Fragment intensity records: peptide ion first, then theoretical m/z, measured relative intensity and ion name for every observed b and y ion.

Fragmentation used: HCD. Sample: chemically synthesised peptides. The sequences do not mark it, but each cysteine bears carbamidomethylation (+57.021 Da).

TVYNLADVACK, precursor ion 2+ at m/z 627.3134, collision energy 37
147.113 (33) "y1"
201.123 (78) "b2"
307.143 (100) "y2"
364.187 (7) "b3"
378.181 (79) "y3"
477.249 (47) "y4"
591.314 (4) "b5"
592.276 (47) "y5"
663.313 (66) "y6"
776.397 (34) "y7"
890.440 (22) "y8"
1053.503 (34) "y9"

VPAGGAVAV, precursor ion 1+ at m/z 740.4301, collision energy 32
189.123 (2) "y2"
197.128 (9) "b2"
268.166 (5) "b3"
288.192 (1) "y3"
325.187 (5) "b4"
359.229 (1) "y4"
382.208 (10) "b5"
416.250 (1) "y5"
453.246 (100) "b6"
473.272 (1) "y6"
544.309 (1) "y7"
552.314 (36) "b7"
623.351 (18) "b8"
641.362 (17) "y8"

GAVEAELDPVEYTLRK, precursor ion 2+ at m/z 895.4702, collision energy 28
129.066 (1) "b2"
147.113 (1) "y1"
228.134 (14) "b3"
303.214 (2) "y2"
357.177 (11) "b4"
416.298 (2) "y3"
428.214 (12) "b5"
503.290 (4) "y8++"
517.346 (6) "y4"
557.257 (18) "b6"
560.803 (1) "y9++"
617.346 (1) "y10++"
670.341 (9) "b7"
680.409 (9) "y5"
681.867 (4) "y11++"
717.385 (12) "y12++"
781.907 (11) "y13++"
785.368 (11) "b8"
809.452 (7) "y6"
831.441 (8) "y14++"
866.959 (1) "y15++"
908.520 (2) "y7"
981.489 (1) "b10"
1005.573 (100) "y8"
1110.531 (1) "b11"
1120.600 (38) "y9"
1233.684 (26) "y10"
1273.595 (1) "b12"
1362.726 (17) "y11"
1433.763 (14) "y12"
1562.806 (7) "y13"
1643.828 (1) "b15"
1661.875 (1) "y14"

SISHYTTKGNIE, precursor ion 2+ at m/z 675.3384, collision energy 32
148.060 (31) "y1"
425.214 (48) "b4"
531.764 (63) "y9++"
545.270 (32) "b10++"
575.280 (100) "y10++"
661.352 (31) "y6"
689.325 (44) "b6"
762.399 (70) "y7"
790.373 (62) "b7"
925.463 (80) "y8"